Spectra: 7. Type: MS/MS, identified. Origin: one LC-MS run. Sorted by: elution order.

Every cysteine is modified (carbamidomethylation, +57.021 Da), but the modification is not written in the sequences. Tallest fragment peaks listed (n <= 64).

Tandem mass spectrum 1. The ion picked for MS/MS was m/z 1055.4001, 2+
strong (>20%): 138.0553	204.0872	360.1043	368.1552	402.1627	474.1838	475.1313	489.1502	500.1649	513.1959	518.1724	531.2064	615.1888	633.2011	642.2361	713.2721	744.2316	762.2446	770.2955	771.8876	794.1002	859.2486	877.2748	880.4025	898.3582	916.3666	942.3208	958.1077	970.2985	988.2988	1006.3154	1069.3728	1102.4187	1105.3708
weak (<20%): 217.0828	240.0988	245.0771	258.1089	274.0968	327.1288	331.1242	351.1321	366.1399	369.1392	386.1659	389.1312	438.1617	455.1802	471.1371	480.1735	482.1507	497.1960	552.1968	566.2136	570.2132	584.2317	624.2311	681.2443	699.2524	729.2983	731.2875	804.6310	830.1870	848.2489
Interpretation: SADDEDEDEVEQQESENAA
Certainty: 90%
Monoisotopic mass: 2108.7778 Da | Bond coverage: 6 of 18
Ion assignments:
  258.1089 y(3)-NH3
  331.1242 int(SEN)
  360.1043 int(DDE)
  386.1659 y(4)-H2O
  389.1312 b(4)
  402.1627 int(SENA)
  474.1838 y(5)-NH3
  475.1313 int(DDED)
  489.1502 int(DEDE)
  500.1649 b(5)-H2O
  518.1724 b(5)
  615.1888 b(6)-H2O
  633.2011 b(6)
  731.2875 y(7)-NH3
  744.2316 b(7)-H2O
  762.2446 b(7)
  877.2748 b(8)
  988.2988 b(9)-H2O
  1006.3154 b(9)

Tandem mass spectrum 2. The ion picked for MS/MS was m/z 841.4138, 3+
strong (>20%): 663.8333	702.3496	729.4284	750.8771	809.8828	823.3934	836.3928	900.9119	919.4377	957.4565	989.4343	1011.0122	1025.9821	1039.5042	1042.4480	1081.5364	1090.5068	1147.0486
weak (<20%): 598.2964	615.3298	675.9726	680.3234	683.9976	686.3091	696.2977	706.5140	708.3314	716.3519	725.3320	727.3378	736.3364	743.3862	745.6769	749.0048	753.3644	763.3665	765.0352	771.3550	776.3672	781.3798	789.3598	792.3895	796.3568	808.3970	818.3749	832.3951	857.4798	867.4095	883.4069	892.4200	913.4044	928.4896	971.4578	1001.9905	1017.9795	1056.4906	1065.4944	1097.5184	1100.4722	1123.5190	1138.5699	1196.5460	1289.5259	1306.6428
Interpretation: TKIEHIEETDYTYRPQGSAAGR
Certainty: 90%
Monoisotopic mass: 2521.2197 Da | Bond coverage: 9 of 21 | Source protein: Nuclear factor NF2 (BN1205_033970, B9PSF0)
Ion assignments:
  663.8333 y(12) 2+
  680.3234 b(11) 2+
  727.3378 y(19) 3+
  743.3862 y(8)
  765.0352 y(20) 3+
  836.3928 y(15) 2+
  900.9119 y(16) 2+
  957.4565 y(17) 2+
  1025.9821 y(18) 2+
  1090.5068 y(19) 2+
  1147.0486 y(20) 2+

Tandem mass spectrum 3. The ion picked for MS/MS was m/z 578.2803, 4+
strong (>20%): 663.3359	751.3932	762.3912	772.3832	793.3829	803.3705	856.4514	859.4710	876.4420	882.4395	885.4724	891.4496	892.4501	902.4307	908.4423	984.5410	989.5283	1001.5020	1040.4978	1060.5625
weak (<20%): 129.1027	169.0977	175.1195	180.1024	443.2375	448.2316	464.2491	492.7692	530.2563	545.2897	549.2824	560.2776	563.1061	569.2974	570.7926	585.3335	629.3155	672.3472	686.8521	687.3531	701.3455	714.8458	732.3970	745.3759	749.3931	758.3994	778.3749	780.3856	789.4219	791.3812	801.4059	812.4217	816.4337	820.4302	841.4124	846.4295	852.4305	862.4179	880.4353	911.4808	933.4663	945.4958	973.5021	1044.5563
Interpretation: RKTDDAATAEPSNAMSSLTSTR
Certainty: 90%
Monoisotopic mass: 2309.0918 Da | Bond coverage: 6 of 21 | Source protein: Bifunctional dihydrofolate reductase-thymidylate synthase (Q07422)
Ion assignments:
  175.1195 y(1)
  464.2491 y(4)
  530.2563 b(10) 2+
  687.3531 b(6)
  714.8458 b(14) 2+
  751.3932 y(7)
  803.3705 y(16)-H2O 2+
  841.4124 b(8)-H2O
  882.4395 y(8)

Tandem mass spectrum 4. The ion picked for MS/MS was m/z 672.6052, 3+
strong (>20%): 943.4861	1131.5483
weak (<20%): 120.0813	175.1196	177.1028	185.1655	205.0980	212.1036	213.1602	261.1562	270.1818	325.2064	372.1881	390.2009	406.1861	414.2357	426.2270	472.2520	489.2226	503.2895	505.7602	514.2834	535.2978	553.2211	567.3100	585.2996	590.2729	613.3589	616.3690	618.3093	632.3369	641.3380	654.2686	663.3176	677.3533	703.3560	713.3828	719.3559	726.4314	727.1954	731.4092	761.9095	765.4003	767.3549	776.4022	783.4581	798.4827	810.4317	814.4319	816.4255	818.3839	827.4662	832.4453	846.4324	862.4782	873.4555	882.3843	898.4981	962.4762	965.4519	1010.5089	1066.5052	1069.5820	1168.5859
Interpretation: GFEYNDCTFDITM(ox)CAR
Certainty: 90%
Monoisotopic mass: 2014.7859 Da | Bond coverage: 7 of 15
Ion assignments:
  120.0813 immonium F
  175.1196 y(1)
  177.1028 a(2)
  205.0980 b(2)
  406.1861 y(3)
  489.2226 y(4)-CH4SO
  553.2211 y(4)
  590.2729 y(5)-CH4SO
  654.2686 y(5)
  703.3560 y(6)-CH4SO
  767.3549 y(6)
  818.3839 y(7)-CH4SO
  882.3843 y(7)
  965.4519 y(8)-CH4SO
  1066.5052 y(9)-CH4SO
Probable co-eluting peptide: VLGMPDVETAVGR, 2+, precursor 672.35. Ions: b(2) 213.1602, b(3) 270.1818, y(6) 632.3369, y(7) 731.4092, y(8) 846.4324, y(9) 943.4861, y(11) 1131.5483

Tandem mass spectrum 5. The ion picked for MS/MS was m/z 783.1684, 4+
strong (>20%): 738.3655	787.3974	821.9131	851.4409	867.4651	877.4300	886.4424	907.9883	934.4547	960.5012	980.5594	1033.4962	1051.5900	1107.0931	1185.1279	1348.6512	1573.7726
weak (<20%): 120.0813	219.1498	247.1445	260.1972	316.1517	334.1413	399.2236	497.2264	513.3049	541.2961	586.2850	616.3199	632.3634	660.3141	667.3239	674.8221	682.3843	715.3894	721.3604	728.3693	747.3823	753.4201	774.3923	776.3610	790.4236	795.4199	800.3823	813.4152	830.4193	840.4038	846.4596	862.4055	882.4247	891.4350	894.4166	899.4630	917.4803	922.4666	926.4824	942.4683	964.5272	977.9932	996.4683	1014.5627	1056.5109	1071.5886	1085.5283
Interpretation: FVTQGDLGVGEVLLKPKPFANGDDSGVEIK
Certainty: 90%
Monoisotopic mass: 3128.6394 Da | Bond coverage: 13 of 29 | Source protein: DNA sliding clamp PCNA (BN1205_004340, B9PPR0)
Ion assignments:
  120.0813 immonium F
  219.1498 a(2)
  247.1445 b(2)
  260.1972 y(2)
  399.2236 int(GEVL)
  632.3634 y(6)
  674.8221 y(13) 2+
  747.3823 y(7)
  787.3974 y(15) 2+
  790.4236 y(23) 3+
  800.3823 b(8)-H2O
  851.4409 y(16) 2+
  862.4055 y(8)
  899.4630 b(9)-H2O
  907.9883 y(17) 2+
  917.4803 b(9)
  964.5272 y(18) 2+
  1033.4962 y(10)
  1085.5283 b(11)-H2O
  1107.0931 y(21) 2+
  1185.1279 y(23) 2+
  1348.6512 y(13)
  1573.7726 y(15)

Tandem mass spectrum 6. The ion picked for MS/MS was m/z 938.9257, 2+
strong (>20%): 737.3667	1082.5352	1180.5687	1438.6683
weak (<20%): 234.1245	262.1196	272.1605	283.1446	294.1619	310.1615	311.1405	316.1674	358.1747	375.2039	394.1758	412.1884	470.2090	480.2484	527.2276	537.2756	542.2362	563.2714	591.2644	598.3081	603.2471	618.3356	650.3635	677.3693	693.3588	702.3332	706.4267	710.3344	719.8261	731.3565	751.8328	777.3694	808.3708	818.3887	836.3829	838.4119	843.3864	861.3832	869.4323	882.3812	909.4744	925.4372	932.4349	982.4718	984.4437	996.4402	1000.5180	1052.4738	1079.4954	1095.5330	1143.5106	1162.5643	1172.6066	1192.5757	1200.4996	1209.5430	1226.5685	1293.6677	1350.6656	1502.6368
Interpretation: NFLPDFFNSGSVEEM(ox)K
Certainty: 90%
Monoisotopic mass: 1875.8349 Da | Bond coverage: 6 of 15 | Source protein: MA3 domain protein (BN1205_033930, B6KN78)
Ion assignments:
  234.1245 a(2)
  262.1196 b(2)
  358.1747 b(3)-NH3
  375.2039 b(3)
  719.8261 y(13)-CH4SO 2+
  731.3565 y(7)-CH4SO
  751.8328 y(13) 2+
  808.3708 y(14) 2+
  818.3887 y(8)-CH4SO
  882.3812 y(8)
  932.4349 y(9)-CH4SO
  996.4402 y(9)
  1143.5106 y(10)
  1209.5430 b(11)-NH3
  1226.5685 b(11)
  1502.6368 y(13)

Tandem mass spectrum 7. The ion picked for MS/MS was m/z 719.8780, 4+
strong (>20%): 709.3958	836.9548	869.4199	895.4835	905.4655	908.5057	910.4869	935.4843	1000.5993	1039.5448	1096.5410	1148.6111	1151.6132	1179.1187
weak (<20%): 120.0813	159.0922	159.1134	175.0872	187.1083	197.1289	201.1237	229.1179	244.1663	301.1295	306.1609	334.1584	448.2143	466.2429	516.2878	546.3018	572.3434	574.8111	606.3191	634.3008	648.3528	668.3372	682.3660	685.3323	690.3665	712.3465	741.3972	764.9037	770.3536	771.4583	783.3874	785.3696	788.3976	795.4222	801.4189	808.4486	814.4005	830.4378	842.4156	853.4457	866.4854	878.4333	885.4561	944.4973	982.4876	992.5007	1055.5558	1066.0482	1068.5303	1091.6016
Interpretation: SVFWNLVERPGSNELGPVWHQSIPK
Certainty: 90%
Monoisotopic mass: 2875.4769 Da | Bond coverage: 9 of 24
Ion assignments:
  120.0813 immonium F
  159.0922 immonium W
  159.1134 a(2)
  187.1083 b(2)
  244.1663 y(2)
  466.2429 int(HQSI)
  546.3018 y(9) 2+
  572.3434 y(5)
  574.8111 y(10) 2+
  606.3191 b(10)-NH3 2+
  634.3008 b(5)
  709.3958 y(6)
  878.4333 b(23) 3+
  895.4835 y(7)
  982.4876 b(18)-H2O 2+
  1091.6016 y(9)
  1148.6111 y(10)
  1179.1187 y(21) 2+

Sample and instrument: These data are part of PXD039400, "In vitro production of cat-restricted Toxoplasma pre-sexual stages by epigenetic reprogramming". The study covers Homo sapiens and Toxoplasma gondii RH. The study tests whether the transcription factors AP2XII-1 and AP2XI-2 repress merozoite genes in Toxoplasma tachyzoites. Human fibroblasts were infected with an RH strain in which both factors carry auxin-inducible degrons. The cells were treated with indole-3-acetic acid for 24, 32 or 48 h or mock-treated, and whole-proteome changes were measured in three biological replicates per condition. Proteolysis: trypsin. Mass spectrometer used: Q Exactive HF.